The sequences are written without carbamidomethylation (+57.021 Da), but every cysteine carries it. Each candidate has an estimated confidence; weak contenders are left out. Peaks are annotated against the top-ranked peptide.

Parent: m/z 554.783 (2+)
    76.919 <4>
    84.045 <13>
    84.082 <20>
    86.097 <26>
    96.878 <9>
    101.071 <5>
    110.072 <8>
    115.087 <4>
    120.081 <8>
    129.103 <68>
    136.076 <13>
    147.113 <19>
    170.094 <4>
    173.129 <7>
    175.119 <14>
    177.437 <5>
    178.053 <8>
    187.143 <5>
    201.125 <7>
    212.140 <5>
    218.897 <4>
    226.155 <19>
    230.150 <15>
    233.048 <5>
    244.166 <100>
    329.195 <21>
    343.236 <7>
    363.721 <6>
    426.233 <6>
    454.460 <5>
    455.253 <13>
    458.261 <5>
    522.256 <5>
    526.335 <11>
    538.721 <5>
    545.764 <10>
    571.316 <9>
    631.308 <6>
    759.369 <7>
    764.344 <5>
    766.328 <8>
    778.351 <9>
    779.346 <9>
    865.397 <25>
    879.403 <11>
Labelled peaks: y1 147.113 | y2 244.166 | y4 522.256 | y6 766.328 | y7 879.403 | b2 230.150 | b3 343.236 | b4 458.261 | b7 865.397 | y1-H2O 129.103 | y2-H2O 226.155 | b2-H2O 212.140 | immonium E-H2O 84.045 | immonium K-NH3 84.082 | immonium L/I 86.097 | immonium Y 136.076
Top hit: TKIDEYDPK
Conf.: 0.99
Other possibilities: none
PTMs: none | Monoisotopic mass: 1107.5448 Da | Protein match: ATP-dependent RNA helicase HCA4 (HCA4, P20448) | Residues: 28-36 | Precursor neutral mass: 1107.551 Da

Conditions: The sample under study is from Saccharomyces cerevisiae. Experimental condition: treatment: anti-FLAG pull-down (bait Xrn1-FLAG); extract: SDS-PAGE in-gel tryptic digest. The protease used was trypsin. The mass spectrometer used was Q Exactive, with HCD as the fragmentation method.